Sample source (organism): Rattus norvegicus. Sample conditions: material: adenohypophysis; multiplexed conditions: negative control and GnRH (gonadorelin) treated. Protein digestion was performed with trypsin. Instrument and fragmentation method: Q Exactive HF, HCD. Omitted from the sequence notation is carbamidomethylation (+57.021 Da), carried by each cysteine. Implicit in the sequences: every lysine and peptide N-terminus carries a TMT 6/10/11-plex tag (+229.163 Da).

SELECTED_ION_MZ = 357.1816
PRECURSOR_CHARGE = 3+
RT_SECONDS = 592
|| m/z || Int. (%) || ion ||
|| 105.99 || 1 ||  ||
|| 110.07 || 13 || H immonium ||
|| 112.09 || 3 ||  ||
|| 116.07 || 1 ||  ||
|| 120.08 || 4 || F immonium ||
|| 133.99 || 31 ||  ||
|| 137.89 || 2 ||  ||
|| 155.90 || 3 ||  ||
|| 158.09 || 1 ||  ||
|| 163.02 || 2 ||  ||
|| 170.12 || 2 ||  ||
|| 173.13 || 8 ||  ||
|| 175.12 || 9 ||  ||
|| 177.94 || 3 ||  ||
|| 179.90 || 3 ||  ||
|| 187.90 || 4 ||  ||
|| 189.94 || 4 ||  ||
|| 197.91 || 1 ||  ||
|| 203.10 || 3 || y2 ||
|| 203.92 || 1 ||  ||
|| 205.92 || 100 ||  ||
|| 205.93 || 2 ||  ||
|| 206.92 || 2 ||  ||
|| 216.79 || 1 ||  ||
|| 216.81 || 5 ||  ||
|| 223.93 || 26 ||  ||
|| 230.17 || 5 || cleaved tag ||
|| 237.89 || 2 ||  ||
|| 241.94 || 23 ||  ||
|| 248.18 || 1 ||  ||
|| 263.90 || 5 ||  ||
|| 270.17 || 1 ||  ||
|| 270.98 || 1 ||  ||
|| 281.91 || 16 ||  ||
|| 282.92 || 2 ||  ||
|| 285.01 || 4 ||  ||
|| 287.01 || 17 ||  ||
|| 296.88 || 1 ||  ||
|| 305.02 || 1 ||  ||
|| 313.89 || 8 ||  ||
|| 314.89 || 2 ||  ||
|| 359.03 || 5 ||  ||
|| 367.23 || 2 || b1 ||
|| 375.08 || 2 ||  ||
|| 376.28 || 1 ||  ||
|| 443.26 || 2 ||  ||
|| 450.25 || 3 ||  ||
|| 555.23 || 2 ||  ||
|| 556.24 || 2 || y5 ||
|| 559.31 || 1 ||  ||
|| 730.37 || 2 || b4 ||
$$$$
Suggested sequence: HFSEHPS
P(correct): 55%
Precursor neutral mass: 1068.523 Da